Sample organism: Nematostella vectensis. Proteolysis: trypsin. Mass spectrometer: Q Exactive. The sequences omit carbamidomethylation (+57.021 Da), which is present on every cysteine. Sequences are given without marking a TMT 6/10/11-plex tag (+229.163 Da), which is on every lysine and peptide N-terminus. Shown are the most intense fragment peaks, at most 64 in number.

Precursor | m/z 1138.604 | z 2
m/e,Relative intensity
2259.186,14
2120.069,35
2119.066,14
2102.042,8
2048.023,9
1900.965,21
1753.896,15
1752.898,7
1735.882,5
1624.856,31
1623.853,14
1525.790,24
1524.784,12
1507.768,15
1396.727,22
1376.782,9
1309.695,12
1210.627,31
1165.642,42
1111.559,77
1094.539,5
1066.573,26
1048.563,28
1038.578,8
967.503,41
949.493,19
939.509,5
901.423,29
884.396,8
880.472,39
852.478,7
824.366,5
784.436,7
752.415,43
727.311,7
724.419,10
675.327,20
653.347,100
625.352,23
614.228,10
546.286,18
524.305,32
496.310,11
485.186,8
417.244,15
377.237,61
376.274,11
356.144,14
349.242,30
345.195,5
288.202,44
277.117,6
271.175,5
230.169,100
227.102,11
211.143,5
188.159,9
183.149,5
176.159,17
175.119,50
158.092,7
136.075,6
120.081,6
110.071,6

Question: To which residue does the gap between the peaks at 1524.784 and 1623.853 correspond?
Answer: Gap: 99.069 | Match: valine (V) | Residue mass: 99.068

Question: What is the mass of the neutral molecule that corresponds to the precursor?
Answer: It is 2275.193 Da, since (m/z − 1.00728) × 2 gives that value.

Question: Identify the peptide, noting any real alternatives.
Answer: FFEVQSVVPLPEEEELR
Assignment confidence: 0.99

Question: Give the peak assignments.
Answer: y1 at 175.12, y2 at 288.20, y3 at 417.24, y4 at 546.29, y5 at 675.33, y7 at 901.42, y9 at 1111.56, y10 at 1210.63, y11 at 1309.70, y12 at 1396.73, y13 at 1524.78, y14 at 1623.85, y15 at 1752.90, b1 at 377.24, b2 at 524.31, b3 at 653.35, b4 at 752.42, b5 at 880.47, b6 at 967.50, b7 at 1066.57, b8 at 1165.64, y1-NH3 at 158.09, y2-NH3 at 271.18, y7-NH3 at 884.40, y9-NH3 at 1094.54, y13-NH3 at 1507.77, y15-NH3 at 1735.88, b6-H2O at 949.49, b7-H2O at 1048.56, a1 at 349.24, a2 at 496.31, a3 at 625.35, a4 at 724.42, a5 at 852.48, a6 at 939.51, a7 at 1038.58, int PL-CO at 183.15, int PL at 211.14, int PE at 227.10, int FE at 277.12, int PEE at 356.14, int PEEE at 485.19, int PEEEE at 614.23, int PEEEEL at 727.31, imm(F) at 120.08, tag ion at 230.17

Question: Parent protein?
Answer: 2',5'-phosphodiesterase 12 (NEMVEDRAFT_v1g91194, A7RRK8), residues 522 to 538.